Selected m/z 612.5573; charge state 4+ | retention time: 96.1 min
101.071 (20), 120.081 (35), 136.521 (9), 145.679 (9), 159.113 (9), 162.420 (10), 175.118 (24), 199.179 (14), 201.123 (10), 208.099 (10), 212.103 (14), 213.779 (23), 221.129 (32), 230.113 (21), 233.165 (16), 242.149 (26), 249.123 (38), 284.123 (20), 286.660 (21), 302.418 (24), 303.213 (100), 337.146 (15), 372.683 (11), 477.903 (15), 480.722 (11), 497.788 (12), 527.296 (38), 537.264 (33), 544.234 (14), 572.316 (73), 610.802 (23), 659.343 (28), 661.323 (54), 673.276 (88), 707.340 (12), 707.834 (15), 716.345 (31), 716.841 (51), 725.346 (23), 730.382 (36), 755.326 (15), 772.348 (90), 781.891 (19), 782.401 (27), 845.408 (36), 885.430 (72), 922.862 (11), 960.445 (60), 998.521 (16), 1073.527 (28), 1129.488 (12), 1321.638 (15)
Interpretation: DK(cam)DQEVLLQTFLDDASPGDKR (prob. 60%); else D(cam)KDQEVLLQTFLDDASPGDKR (prob. 5%); else (cam)-DKDQEVLLQTFLDDASPGDKR (prob. 5%)
Peaks accounted for under the best match: 175.118 is y1, 303.213 is y2, 572.316 is y5, 286.660 is y5^2, 659.343 is y6, 730.382 is y7, 845.408 is y8, 960.445 is y9, 480.722 is y9^2, 1073.527 is y10, 537.264 is y10^2, 610.802 is y11^2, 1321.638 is y12, 661.323 is y12^2, 725.346 is y13^2, 781.891 is y14^2, 544.234 is b4, 673.276 is b5, 337.146 is b5^2, 772.348 is b6, 885.430 is b7, 998.521 is b8, 716.841 is y13-17^2, 284.123 is b2-17, 755.326 is b6-17, 212.103 is int(QT-18), 221.129 is int(TF-28), 230.113 is int(QT), 242.149 is int(LQ), 249.123 is int(TF), 101.071 is Q immonium, 120.081 is F immonium

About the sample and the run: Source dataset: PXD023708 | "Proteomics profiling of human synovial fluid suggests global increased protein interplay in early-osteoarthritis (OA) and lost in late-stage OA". The sample was taken from Homo sapiens. The study profiles the synovial fluid proteome of patients with late-stage knee osteoarthritis (arthroplasty), early knee osteoarthritis (arthroscopy for degenerative meniscal tear) and deceased controls without knee osteoarthritis. It examines differential expression and protein co-expression across the groups. Samples were measured mainly by data-independent acquisition, with some data-dependent runs. Recorded for this sample: material: synovial fluid; clinical group: knee osteoarthritis. The digest was prepared with trypsin. Spectra were recorded on Q Exactive HF-X using HCD fragmentation.